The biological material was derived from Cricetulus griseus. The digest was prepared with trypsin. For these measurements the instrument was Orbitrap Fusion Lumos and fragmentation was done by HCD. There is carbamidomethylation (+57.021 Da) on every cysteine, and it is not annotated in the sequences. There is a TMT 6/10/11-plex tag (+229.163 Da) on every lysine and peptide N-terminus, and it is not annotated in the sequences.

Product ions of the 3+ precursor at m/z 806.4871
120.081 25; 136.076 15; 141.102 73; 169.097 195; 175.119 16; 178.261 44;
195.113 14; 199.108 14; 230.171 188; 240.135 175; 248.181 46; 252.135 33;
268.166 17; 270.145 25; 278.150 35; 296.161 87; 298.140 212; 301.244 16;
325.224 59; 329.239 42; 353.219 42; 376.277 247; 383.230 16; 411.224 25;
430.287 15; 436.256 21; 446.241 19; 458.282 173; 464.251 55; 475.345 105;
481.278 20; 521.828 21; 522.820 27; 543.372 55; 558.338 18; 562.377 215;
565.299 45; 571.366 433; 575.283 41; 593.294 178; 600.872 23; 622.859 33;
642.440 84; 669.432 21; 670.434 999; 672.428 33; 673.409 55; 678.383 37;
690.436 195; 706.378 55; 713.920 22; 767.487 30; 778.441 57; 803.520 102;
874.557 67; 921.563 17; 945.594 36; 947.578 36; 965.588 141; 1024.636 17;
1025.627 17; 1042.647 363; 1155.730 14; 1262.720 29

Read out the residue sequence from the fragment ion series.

Taking the precursor at m/z 806.4871 with its charge of 3+, we get a neutral mass of 2416.439 Da.

y series, C-terminal end first, starting from the mass of water plus a proton (19.018):
y1 376.277: +357.259 = K(+229.16)
y2 475.345: +99.068 = V
y3 562.377: +87.032 = S
y4 690.436: +128.059 = Q
y5 803.520: +113.084 = L/I
y6 874.557: +71.037 = A
y7 945.594: +71.037 = A
y8 1042.647: +97.053 = P
y9 1155.730: +113.083 = L/I
The gap from the last y ion to the whole peptide (MH+) is 1261.72, which corresponds to an unresolved gap

Start at 1.007 (a proton) and follow the b series from the N-terminus:
b1 329.239: +328.232 = V with the terminal +229.16
b2 458.282: +129.043 = E
b3 571.366: +113.084 = L/I
b4 670.434: +99.068 = V
b5 767.487: +97.053 = P
b7 965.588: +198.101 = a gap, perhaps P + T
b(n) 1262.720: +297.132 = an unresolved gap

That gives VELVP[198.101 Da][297.132 Da]LPAALQSVK; these steps do not settle the rest. L is written for L/I.

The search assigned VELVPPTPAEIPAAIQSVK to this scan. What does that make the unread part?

198.101: PT, 198.100 by calculation
297.132: PAE, 297.132 by calculation
Its calculated mass is 2416.435 Da, and the precursor gives 2416.439.

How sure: secure
Peak assignments: 141.102 = internal PA-28, 169.097 = internal PA, 195.113 = internal PP, 199.108 = internal PT, 230.171 = tag ion, 240.135 = internal PAA, 252.135 = internal TPA-18, 270.145 = internal TPA, 278.150 = internal PPT-18, 296.161 = internal PPT, 298.140 = internal PAE, 301.244 = a1, 329.239 = b1, 353.219 = internal IPAA, 376.277 = y1, 411.224 = internal PAEI, 430.287 = a2, 458.282 = b2, 464.251 = internal PPTPA, 475.345 = y2, 481.278 = internal PAAIQ, 521.828 = y8(2+), 543.372 = a3, 562.377 = y3, 571.366 = b3, 593.294 = internal PPTPAE, 642.440 = a4, 670.434 = b4, 672.428 = y4-18, 673.409 = y4-17, 690.436 = y4, 767.487 = b5, 803.520 = y5, 874.557 = y6, 945.594 = y7, 947.578 = b7-18, 965.588 = b7, 1024.636 = y8-18, 1025.627 = y8-17, 1042.647 = y8, 1155.730 = y9, 1262.720 = b10